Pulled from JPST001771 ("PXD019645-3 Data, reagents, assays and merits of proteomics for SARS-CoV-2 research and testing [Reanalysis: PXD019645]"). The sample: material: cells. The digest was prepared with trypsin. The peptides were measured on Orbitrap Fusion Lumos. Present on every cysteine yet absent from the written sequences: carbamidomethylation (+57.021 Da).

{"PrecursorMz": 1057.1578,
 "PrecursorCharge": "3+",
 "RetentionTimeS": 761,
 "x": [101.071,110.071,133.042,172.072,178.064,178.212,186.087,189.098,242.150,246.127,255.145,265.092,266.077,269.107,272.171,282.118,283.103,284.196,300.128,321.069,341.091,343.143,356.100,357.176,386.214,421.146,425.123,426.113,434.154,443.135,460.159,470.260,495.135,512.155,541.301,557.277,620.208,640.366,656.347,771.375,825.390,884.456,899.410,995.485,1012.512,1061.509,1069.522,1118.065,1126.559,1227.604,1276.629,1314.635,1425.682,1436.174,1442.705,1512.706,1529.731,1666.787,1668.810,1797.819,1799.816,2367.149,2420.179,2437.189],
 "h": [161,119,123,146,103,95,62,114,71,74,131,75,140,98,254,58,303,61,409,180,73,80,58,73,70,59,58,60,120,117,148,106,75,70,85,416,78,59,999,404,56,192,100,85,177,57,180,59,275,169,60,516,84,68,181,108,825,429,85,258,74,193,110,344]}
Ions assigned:
656.347	y6
1529.731	y14
1314.635	y12
1666.787	y15
557.277	y5
300.128	b3
771.375	y7
2437.189	y23
283.103	b3-NH3
1126.559	y10
1797.819	y16
272.171	y2
884.456	y8
1442.705	y13
1069.522	y20^2+
321.069	int(CC)
1012.512	y9
1227.604	y11
101.071	imm(Q)
460.159	b4
172.072	b2
255.145	y2-NH3
133.042	imm(C(cam))
434.154	int(CCI)
110.071	imm(H)
443.135	b4-NH3
1512.706	y14-NH3
899.410	y16^2+
269.107	int(MH)
995.485	y9-NH3
357.176	int(QLD)
242.150	int(QL)
386.214	y3
186.087	int(GQ)
284.196	int(LGL)
282.118	b3-H2O
825.390	y15-NH3^2+
Best hit: NGQCCIADLGLAVMHSQSTNQLDVGNNPR (99%)
Chemical formula: C127H209N43O46S3; Calculated monoisotopic mass: 3168.4499 Da; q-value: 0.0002; Neutral mass: 3168.452 Da; Residues whose order the peaks leave open: N1-G2, C5-I6, A7-L9, G10-V13, G25-N26, P28-R29